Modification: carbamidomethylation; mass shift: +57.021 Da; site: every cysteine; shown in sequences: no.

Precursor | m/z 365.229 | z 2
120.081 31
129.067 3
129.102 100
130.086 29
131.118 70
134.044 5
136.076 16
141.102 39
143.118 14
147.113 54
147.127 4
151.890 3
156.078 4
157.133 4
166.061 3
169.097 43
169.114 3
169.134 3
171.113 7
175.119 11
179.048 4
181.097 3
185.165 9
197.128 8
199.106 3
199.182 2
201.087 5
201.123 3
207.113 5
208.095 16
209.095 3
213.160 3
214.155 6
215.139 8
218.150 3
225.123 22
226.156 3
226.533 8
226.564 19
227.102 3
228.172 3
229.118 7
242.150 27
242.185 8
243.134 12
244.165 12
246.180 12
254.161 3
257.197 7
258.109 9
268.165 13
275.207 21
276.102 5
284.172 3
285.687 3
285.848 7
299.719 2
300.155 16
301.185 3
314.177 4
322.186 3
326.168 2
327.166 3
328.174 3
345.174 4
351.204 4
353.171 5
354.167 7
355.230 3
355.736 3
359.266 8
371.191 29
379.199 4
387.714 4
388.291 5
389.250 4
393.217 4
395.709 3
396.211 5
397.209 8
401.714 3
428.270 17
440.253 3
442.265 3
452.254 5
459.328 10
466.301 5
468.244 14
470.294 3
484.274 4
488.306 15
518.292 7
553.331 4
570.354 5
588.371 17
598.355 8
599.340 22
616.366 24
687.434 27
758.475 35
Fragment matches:
| m/z | ion |
|---|---|
| 147.113 | y1 |
| 246.180 | y2 |
| 359.266 | y3 |
| 488.306 | y4 |
| 171.113 | b2 |
| 242.150 | b3 |
| 371.191 | b4 |
| 484.274 | b5 |
| 129.102 | y1-H2O |
| 130.086 | y1-NH3 |
| 228.172 | y2-H2O |
| 470.294 | y4-H2O |
| 143.118 | a2 |
| 214.155 | a3 |
Hits:
- VAAELVK - high, 85%
- none of these - very low, 15%
Intensity explained: 28% | Backbone bonds with an ion: 5 of 6 | From protein: Oxaloacetate decarboxylase (CBS1_07775, A0ABX5QV01) | Location: 180-186 | Neutral mass: 728.443 Da | Order not fixed by the main ion series: V1-A2

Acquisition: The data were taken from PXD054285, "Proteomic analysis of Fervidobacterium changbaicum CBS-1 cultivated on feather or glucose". Sample origin: Fervidobacterium changbaicum. Sample conditions: strain: CBS-1; genome: CP026721. Proteins were subjected to digestion with trypsin. What were the spectra measured on? Orbitrap Exploris 480.